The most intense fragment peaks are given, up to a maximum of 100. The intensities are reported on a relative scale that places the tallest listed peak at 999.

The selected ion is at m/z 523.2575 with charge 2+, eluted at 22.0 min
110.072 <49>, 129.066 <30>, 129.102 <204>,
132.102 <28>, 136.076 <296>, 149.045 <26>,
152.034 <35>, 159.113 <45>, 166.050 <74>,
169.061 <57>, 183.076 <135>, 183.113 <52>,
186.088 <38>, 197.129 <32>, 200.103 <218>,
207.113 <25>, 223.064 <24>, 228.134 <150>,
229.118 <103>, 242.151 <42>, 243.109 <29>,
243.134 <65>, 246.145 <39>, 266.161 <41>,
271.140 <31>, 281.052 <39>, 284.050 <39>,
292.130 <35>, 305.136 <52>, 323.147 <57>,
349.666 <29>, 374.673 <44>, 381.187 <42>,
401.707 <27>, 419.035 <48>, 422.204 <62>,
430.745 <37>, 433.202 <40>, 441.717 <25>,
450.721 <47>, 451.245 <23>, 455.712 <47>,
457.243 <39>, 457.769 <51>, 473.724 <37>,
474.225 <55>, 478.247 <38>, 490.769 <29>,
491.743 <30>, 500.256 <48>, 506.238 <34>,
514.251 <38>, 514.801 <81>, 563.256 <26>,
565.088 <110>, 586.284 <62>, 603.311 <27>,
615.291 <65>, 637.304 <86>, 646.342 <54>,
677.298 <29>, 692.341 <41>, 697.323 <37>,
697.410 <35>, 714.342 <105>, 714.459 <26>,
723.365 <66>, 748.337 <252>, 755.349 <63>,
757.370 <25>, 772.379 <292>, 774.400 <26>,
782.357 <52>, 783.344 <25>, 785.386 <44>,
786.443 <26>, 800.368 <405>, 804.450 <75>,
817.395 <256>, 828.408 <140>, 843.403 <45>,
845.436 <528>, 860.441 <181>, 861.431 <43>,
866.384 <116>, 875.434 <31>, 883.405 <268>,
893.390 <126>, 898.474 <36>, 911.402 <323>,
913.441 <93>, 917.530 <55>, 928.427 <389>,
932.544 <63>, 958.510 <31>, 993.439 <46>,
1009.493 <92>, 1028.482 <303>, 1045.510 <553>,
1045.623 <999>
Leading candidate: GQHKDAYQV (99%)
Matched intensity: 34% | Cleavages seen: 6 of 8 | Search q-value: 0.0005 | Species: Homo sapiens | Precursor neutral mass: 1044.500 Da | Order not shown by the fragments: G1-Q2, D5-A6
Labelled peaks: 110.072 -> H immonium, 136.076 -> Y immonium, 169.061 -> b2-17, 186.088 -> b2, 228.134 -> y2-18, 229.118 -> y2-17, 246.145 -> y2, 305.136 -> b3-18, 323.147 -> b3, 381.187 -> internal HKD, 422.204 -> y7-17^2, 451.245 -> b4, 455.712 -> b8-18^2, 514.251 -> p-18^2, 637.304 -> b6, 723.365 -> y6, 772.379 -> a7, 782.357 -> b7-18, 783.344 -> b7-17, 800.368 -> b7, 843.403 -> y7-17, 911.402 -> b8-17, 928.427 -> b8, 1045.510 -> p

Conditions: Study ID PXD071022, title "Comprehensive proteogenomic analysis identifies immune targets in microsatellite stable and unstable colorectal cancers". Organism(s): Homo sapiens. Sample conditions: material: primary tumor tissue (colon); clinical group: gastrointestinal stromal tumor; extract: HLA class I peptides (W6/32 immunoprecipitation). Was there a digestion step? No, the peptides were measured without protease treatment. Note that the instrument was Orbitrap Ascend.